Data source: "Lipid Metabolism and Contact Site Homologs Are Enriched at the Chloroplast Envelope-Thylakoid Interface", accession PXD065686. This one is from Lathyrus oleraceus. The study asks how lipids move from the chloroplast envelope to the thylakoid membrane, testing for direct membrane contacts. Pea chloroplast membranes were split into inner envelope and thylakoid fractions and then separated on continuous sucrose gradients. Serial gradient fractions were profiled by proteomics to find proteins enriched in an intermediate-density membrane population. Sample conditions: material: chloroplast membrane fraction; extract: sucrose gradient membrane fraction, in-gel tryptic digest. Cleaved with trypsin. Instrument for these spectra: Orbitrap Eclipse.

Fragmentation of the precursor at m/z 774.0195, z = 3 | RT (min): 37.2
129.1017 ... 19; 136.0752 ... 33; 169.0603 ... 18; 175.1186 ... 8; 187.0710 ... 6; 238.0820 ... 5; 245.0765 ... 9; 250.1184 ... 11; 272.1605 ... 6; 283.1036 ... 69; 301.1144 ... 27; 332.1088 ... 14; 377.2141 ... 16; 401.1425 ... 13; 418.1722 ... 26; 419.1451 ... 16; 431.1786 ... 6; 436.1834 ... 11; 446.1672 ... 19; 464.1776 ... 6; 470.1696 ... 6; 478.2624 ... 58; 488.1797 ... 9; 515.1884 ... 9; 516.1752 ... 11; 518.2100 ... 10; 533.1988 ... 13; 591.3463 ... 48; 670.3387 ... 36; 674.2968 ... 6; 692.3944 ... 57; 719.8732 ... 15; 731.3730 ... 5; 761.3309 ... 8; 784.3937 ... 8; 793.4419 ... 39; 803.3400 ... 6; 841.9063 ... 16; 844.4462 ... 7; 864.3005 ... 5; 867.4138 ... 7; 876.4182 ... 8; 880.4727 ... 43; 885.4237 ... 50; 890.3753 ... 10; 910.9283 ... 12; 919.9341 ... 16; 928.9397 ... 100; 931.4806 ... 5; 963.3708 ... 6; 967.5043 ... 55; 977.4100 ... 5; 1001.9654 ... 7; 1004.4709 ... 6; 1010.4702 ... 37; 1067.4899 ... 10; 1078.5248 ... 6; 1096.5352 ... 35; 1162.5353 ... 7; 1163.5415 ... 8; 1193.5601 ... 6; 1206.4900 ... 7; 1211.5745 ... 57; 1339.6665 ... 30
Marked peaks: 175.12: y1 | 377.21: y3 | 478.26: y4 | 591.35: y5 | 692.39: y6 | 793.44: y7 | 880.47: y8 | 967.50: y9 | 1211.57: y11 | 1339.67: y12 | 670.34: y12²⁺ | 719.87: y13²⁺ | 784.39: y14²⁺ | 841.91: y15²⁺ | 885.42: y16²⁺ | 928.94: y17²⁺ | 1010.47: y18²⁺ | 1067.49: y19²⁺ | 187.07: b2 | 301.11: b3 | 464.18: b4 | 1193.56: y11-H2O | 876.42: y16-H2O²⁺ | 919.93: y17-H2O²⁺ | 1001.97: y18-NH3²⁺ | 169.06: b2-H2O | 283.10: b3-H2O | 446.17: b4-H2O | 533.20: b5-H2O | 864.30: b8-H2O | 963.37: b9-H2O | 1206.49: b11-H2O | 436.18: a4 | 245.08: internal-DE | 332.11: internal-SDE | 431.18: internal-SDEV | 136.08: Y immonium
Likeliest peptide: EGNYSSDEVKDESSTTLTTTR (high)
Precursor mass error: +0.7 ppm; Explained intensity: 78%; Bonds covered: 17 of 20; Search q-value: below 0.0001; Source protein: Band 7 domain-containing protein (KIW84_052216, A0A9D5AEM3); Species: Pisum sativum